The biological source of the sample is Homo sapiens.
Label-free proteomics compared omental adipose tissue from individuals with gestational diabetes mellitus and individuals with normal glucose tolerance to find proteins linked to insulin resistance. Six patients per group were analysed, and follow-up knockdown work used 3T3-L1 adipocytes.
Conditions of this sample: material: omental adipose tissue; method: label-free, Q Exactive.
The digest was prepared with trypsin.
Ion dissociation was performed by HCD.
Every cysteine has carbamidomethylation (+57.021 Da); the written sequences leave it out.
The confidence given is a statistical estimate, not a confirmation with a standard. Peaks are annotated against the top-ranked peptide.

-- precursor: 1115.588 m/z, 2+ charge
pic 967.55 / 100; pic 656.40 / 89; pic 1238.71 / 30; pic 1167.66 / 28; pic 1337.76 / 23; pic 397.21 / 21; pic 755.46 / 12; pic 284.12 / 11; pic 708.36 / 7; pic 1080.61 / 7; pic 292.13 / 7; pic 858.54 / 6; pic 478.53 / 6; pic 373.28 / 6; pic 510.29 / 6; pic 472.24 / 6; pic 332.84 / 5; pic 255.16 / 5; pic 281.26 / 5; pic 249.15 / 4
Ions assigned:
* 373.28 = y3 +LLK
* 656.40 = y6 +PAD
* 755.46 = y7 +V
* 967.55 = y9 +PD
* 1080.61 = y10 +L
* 1167.66 = y11 +S
* 1238.71 = y12 +A
* 1337.76 = y13 +V
* 472.24 = b5
* 284.12 = int(PAD)
* 292.13 = int(YQ)
* 397.21 = int(PADL)
* 510.29 = int(PADLL)
Candidates:
* GAIETYQEVASLPDVPADLLK with an M+1 precursor: 90%
Modified residues: none | Elemental formula: C100H161N23O34 | Calculated mass: 2228.1576 Da | Intensity explained: 90% | Backbone bonds with an ion: 9 of 20 | From protein: Aspartyl/asparaginyl beta-hydroxylase (ASPH, Q12797) | Position in protein: 400-420 | Species: Homo sapiens | Neutral mass: 2229.161 Da (M+1 peak) | Order not shown by the fragments: G1-T5, Y6-E8, P13-D14, P16-D18, L19-K21